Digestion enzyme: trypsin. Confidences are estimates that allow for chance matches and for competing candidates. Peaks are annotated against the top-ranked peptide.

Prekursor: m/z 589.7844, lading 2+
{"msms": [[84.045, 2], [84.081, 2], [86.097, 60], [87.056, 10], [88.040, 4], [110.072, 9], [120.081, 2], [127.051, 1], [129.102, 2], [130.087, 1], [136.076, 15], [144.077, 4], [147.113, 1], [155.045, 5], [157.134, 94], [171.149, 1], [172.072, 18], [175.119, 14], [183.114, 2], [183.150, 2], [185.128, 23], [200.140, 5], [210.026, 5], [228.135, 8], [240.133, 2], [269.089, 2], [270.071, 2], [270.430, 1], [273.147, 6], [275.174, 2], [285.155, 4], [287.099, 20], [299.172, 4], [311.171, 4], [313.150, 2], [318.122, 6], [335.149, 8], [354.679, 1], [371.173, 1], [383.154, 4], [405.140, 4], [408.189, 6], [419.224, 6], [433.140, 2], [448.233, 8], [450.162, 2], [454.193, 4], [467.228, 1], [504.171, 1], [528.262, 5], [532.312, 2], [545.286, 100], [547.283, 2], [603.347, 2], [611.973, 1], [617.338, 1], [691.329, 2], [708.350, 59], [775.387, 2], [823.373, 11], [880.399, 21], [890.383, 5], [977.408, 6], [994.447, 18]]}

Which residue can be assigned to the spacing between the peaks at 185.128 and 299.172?
The peaks are 114.044 apart, matching asparagine (N) with residue mass 114.043.

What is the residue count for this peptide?
Residue count: 10.

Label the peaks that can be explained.
imm. L/I 86.097, imm. N 87.056, imm. D 88.040, imm. Y 136.076, int NG-CO 144.077, a2 157.134, int NG 172.072, y1 175.119, b2 185.128, int LN-CO 200.140, int LN 228.135, int LNG 285.155, int NGD 287.099, b3 299.172, y2-NH3 318.122, y2 335.149, y5^2 354.679, int PIC(+57.02) 371.173, y3 448.233, int NGDY 450.162, b5-NH3 454.193, y4-NH3 528.262, y4 545.286, y5-NH3 691.329, y5 708.350, y6 823.373, y7 880.399, y8-NH3 977.408, y8 994.447

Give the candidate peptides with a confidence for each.
ALNGDYPIC(+57.02)R
Est. probability: 99%

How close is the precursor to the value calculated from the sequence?
Calculated m/z: 589.7848; error: -0.6 ppm.

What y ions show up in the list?
y1, y2, y3, y4, y5, y6, y7 and y8.